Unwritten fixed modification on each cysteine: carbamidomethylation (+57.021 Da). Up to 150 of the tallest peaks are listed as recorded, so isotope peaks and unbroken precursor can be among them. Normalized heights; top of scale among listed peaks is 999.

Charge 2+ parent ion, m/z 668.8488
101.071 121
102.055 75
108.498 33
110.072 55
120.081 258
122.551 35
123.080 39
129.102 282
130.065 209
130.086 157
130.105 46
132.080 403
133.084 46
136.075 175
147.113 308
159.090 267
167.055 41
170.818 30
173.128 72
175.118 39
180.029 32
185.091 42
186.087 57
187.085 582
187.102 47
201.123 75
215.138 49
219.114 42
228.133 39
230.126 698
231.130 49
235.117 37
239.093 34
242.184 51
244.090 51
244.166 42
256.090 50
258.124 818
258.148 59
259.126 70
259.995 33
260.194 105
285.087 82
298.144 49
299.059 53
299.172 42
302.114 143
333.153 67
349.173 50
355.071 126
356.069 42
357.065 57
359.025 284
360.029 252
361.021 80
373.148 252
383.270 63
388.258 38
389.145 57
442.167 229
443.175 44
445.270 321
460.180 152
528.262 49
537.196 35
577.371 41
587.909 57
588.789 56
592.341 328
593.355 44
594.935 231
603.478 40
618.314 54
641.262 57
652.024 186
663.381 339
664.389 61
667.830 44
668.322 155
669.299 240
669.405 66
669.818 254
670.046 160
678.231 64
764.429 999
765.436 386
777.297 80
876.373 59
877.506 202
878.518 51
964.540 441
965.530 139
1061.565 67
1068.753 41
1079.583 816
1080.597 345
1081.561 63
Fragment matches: [(147.11, "y1"), (260.19, "y2"), (388.26, "y3"), (445.27, "y4"), (592.34, "y5"), (663.38, "y6"), (764.43, "y7"), (877.51, "y8"), (964.54, "y9"), (1079.58, "y10"), (258.12, "b2"), (373.15, "b3"), (460.18, "b4"), (129.10, "y1-H2O"), (130.09, "y1-NH3"), (242.18, "y2-H2O"), (1061.57, "y10-H2O"), (442.17, "b4-H2O"), (230.13, "a2"), (173.13, "SI-CO internal"), (186.09, "GQ internal"), (201.12, "SI internal"), (215.14, "IT internal"), (219.11, "AF internal"), (299.17, "GQL internal"), (302.11, "WD internal"), (333.15, "FGQ internal"), (389.15, "WDS internal"), (101.07, "imm. Q"), (120.08, "imm. F"), (159.09, "imm. W"), (130.11, "y1-H2O isotope"), (231.13, "a2 isotope"), (259.13, "b2 isotope"), (443.18, "b4-H2O isotope"), (664.39, "y6 isotope"), (765.44, "y7 isotope")]
Potential peptides:
1) AWDSITAFGQLK (0.99)
Modified residues: none
Precursor mass error: +0.6 ppm
Matched intensity: 59%
From protein: Methionine--tRNA ligase (metG, P37465)
Observed mass: 1335.683 Da
Order not fixed by the main ion series: A1-W2

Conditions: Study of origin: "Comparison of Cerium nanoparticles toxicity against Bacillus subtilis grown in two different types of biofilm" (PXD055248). Sampled organism(s): Bacillus subtilis. Recorded for this sample: strain: NCIB3610. Digestion enzyme: trypsin. Source instrument: Q Exactive.